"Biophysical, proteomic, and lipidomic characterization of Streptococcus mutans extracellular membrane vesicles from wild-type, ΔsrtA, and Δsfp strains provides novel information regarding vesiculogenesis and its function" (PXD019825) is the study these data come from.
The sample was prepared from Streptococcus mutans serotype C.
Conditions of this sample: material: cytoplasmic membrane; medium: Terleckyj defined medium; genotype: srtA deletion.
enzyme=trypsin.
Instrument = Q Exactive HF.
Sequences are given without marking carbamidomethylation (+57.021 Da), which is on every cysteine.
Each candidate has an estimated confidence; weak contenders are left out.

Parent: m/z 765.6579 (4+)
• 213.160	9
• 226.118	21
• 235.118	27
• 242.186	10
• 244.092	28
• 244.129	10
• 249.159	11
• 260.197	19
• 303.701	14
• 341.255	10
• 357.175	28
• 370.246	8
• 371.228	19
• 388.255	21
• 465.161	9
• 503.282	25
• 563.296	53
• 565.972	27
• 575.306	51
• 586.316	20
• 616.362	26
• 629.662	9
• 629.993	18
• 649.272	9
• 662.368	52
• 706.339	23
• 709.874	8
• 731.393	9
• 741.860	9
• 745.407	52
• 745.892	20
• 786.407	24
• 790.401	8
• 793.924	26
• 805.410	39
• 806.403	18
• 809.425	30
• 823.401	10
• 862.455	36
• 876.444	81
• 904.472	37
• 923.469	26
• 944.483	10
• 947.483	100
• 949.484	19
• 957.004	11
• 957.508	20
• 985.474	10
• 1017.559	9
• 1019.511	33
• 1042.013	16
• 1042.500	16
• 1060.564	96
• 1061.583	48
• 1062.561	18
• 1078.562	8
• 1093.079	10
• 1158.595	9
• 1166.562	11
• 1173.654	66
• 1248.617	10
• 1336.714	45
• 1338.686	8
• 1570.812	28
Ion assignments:
235.118 int PH
242.186 b2
244.092 int DQ
244.129 int DK
260.197 y2
357.175 int LDQ
370.246 y3-H2O
371.228 y3-NH3
388.255 y3
465.161 int SFDD
503.282 y4
575.306 b16+++
616.362 y5
629.662 b17+++
629.993 b17+++ 13C
706.339 b6
709.874 b13++
745.407 y6
793.924 b15++
805.410 b7
862.455 b16++
876.444 y7
904.472 b8
947.483 y8
957.004 y17++
957.508 y17++ 13C
1019.511 b9
1060.564 y9
1078.562 y19++
1173.654 y10
1336.714 y11
1570.812 y13
Peptide call: KLSFDDVVDKTGIAPHYILAMELDQLK, 99%
Chemical formula: C139H223N33O42S
Calculated monoisotopic mass: 3058.6049 Da
Share of listed intensity explained: 64%
Backbone bonds with an ion: 19 of 26
Protein match: Helix-turn-helix domain-containing protein (IGS65_007530, A0AAX1K288)
Taxon: Streptococcus mutans
Residues the ladder does not order: K1-L2, S3-D6, T11-I13, L26-K27